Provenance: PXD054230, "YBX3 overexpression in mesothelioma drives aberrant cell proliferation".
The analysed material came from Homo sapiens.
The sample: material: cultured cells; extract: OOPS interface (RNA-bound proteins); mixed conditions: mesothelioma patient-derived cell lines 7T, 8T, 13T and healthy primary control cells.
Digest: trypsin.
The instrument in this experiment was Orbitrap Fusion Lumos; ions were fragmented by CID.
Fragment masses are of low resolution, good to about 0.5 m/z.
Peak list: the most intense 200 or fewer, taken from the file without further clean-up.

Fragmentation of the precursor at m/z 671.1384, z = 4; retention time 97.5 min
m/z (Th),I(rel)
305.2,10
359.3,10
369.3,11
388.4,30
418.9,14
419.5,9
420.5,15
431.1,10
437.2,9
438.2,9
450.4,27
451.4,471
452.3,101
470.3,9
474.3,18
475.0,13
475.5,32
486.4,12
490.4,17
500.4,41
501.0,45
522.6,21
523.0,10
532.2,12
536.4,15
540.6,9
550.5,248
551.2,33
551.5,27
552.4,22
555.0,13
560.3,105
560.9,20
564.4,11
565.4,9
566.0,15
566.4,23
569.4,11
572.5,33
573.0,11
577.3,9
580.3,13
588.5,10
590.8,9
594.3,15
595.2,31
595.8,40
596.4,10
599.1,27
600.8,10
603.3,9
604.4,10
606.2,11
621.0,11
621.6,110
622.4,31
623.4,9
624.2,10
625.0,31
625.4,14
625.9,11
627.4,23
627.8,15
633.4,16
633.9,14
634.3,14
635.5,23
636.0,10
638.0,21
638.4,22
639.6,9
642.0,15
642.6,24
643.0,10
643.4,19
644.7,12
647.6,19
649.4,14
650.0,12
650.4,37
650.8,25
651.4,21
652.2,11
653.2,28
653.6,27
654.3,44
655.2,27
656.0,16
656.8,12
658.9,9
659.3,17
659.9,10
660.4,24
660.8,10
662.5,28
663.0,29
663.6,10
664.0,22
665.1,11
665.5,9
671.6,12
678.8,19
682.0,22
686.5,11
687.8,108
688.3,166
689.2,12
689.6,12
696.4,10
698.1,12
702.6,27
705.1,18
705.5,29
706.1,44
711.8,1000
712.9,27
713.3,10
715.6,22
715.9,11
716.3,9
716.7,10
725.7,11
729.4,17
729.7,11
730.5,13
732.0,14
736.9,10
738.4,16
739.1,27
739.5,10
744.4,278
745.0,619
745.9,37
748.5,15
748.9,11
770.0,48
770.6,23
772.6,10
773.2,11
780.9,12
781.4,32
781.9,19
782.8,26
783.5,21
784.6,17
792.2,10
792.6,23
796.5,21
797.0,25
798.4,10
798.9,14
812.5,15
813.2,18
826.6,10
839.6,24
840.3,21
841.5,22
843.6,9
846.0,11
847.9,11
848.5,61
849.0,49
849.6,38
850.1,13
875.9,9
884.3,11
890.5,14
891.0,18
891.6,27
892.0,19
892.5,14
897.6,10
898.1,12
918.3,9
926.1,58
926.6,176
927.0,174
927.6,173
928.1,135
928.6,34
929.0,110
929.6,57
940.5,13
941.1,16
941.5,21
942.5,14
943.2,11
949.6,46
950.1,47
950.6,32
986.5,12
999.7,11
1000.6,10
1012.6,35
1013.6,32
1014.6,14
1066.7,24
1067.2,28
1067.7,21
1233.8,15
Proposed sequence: [TMTpro]-K[TMTpro]VIGIEC[Carbamidomethyl]SSISDYAVK[TMTpro]
Est. probability: 99%
PTMs: a TMTpro tag on the N-terminus, a TMTpro tag on K1, carbamidomethylation on C7 and a TMTpro tag on K16 | Molecular formula: C101[13C]21H204N22[15N]6O35S | Monoisotopic mass: 2680.5291 Da | Mass error: -1.7 ppm | Explained intensity: 14% | Bond coverage: 4 of 15 | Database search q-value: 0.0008 | Source protein: Protein arginine N-methyltransferase 1 (PRMT1, Q99873) | Location: 113-128 | Protein's organism: Homo sapiens | Order taken from the database: K1-I5, E6-Y13
Peak assignments: {"451.4": "y1", "550.5": "y2", "621.6": "y3", "560.3": "b5(2+)", "452.3": "y1 iso1", "622.4": "y3 iso1"}